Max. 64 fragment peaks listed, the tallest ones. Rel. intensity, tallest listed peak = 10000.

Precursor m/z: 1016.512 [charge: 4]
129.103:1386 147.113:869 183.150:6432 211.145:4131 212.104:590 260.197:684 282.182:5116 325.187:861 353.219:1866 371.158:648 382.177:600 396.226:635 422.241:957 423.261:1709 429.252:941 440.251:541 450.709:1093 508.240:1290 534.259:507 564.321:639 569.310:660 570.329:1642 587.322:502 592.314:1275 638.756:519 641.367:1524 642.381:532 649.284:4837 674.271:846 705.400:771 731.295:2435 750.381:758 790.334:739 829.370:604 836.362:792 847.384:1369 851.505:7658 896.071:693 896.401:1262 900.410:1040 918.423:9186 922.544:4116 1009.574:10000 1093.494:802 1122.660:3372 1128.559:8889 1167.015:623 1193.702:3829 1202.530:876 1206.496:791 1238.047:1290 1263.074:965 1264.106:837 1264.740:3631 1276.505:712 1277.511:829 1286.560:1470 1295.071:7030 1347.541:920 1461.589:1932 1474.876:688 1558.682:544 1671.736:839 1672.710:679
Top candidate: KFEEDPTAPLPSADDDAKEEM[Oxidation]AANPLAAISAPIAFYIK (0.90)
Modifications: oxidation on M21; Molecular formula: C182H280N42O61S; Monoisotopic mass: 4061.9820 Da; Backbone bonds with an ion: 24 of 37
Peak assignments: y1-H2O at 129.103 | y1 at 147.113 | int PL-CO at 183.150 | int PL at 211.145 | int NP at 212.104 | y2 at 260.197 | int APL at 282.182 | int NPL at 325.187 | int PLAA at 353.219 | int PSAD at 371.158 | int AFY at 382.177 | int ANPL at 396.226 | y3 at 423.261 | int PIAF at 429.252 | b8-H2O 2+ at 450.709 | b9 2+ at 508.240 | b4 at 534.259 | y4 at 570.329 | int PIAFY at 592.314 | y5 at 641.367 | b5 at 649.284 | int PIAFYI at 705.400 | b7-H2O at 829.370 | b7 at 847.384 | y7 at 851.505 | b25 3+ at 896.071 | b25 3+ 13C at 896.401 | b17 2+ at 900.410 | b8 at 918.423 | y8 at 922.544 | y9 at 1009.574 | b20 2+ at 1093.494 | y10 at 1122.660 | b10 at 1128.559 | b21 2+ at 1167.015 | y11 at 1193.702 | b22 2+ at 1202.530 | b23 2+ at 1238.047 | y12 at 1264.740 | b24-NH3 2+ at 1286.560 | b24 2+ at 1295.071 | y14 at 1474.876

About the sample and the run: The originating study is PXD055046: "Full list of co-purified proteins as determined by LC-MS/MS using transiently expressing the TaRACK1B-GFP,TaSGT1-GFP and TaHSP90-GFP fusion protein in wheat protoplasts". This sample is of Triticum aestivum origin. Sample conditions: material: protoplasts; genotype: transient expression of TaSGT1-GFP; treatment: bait TaSGT1-GFP; time: 16 h after transfection; extract: immunoprecipitation eluate. The sample was digested using trypsin. Ion dissociation was performed by HCD.